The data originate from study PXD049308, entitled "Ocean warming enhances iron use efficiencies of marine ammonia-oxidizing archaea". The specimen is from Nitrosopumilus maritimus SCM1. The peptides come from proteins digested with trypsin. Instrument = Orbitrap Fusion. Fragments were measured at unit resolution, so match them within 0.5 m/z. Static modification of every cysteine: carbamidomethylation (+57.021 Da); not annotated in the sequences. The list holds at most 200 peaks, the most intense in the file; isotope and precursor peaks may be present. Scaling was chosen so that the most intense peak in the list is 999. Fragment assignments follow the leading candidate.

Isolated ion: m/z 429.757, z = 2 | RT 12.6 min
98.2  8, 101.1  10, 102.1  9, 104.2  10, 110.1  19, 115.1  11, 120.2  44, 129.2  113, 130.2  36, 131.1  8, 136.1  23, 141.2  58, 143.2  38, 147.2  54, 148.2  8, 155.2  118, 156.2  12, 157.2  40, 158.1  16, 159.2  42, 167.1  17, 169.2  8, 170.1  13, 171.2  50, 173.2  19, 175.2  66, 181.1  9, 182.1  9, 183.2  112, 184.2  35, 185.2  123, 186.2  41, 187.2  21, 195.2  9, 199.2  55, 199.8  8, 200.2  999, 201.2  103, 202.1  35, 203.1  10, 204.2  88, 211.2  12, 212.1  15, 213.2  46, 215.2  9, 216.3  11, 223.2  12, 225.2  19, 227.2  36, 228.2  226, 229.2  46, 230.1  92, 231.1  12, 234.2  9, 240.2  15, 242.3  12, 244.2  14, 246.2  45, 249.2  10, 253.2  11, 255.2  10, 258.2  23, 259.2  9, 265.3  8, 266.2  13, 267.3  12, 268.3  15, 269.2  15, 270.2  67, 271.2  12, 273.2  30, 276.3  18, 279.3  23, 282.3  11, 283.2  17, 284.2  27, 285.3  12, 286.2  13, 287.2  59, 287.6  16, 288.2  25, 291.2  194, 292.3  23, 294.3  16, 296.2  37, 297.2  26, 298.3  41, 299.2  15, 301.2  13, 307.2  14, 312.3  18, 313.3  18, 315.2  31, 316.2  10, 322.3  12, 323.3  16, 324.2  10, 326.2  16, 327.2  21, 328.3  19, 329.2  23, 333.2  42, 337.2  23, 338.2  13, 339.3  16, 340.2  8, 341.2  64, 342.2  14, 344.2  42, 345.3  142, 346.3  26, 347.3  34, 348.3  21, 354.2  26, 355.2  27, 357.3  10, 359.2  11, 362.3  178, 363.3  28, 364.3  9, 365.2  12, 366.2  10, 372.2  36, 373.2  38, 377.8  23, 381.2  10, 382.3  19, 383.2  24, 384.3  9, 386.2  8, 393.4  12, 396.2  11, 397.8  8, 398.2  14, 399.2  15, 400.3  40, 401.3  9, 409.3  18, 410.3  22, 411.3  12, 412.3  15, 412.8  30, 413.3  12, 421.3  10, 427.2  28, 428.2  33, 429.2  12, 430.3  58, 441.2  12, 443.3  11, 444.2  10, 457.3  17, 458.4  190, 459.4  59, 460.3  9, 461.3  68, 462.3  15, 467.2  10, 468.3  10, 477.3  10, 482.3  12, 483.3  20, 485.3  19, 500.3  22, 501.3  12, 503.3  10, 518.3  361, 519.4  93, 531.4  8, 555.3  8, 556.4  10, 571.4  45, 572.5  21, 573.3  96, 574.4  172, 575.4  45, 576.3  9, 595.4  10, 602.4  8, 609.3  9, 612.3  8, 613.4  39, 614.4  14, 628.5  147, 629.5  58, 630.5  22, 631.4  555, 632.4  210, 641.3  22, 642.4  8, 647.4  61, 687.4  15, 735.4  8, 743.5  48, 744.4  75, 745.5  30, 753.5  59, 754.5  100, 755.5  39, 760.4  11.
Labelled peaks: 129.2 y(1)-H2O | 147.2 y(1) | 200.2 a(2) | 204.2 y(2) | 228.2 b(2) | 273.2 y(3)-H2O | 291.2 y(3) | 341.2 b(3) | 344.2 y(4)-H2O | 345.3 y(4)-NH3 | 362.3 y(4) | 363.3 y(4) isotope | 461.3 y(5) | 462.3 y(5) isotope | 500.3 y(6)-H2O | 518.3 y(6) | 519.4 y(6) isotope | 613.4 y(7)-H2O | 614.4 y(7)-H2O isotope | 631.4 y(7) | 632.4 y(7) isotope | 744.4 y(8) | 745.5 y(8) isotope
Hits:
* NIIGVASGK 0.99
Theoretical neutral mass: 857.4971 Da | Bonds covered: 8 of 8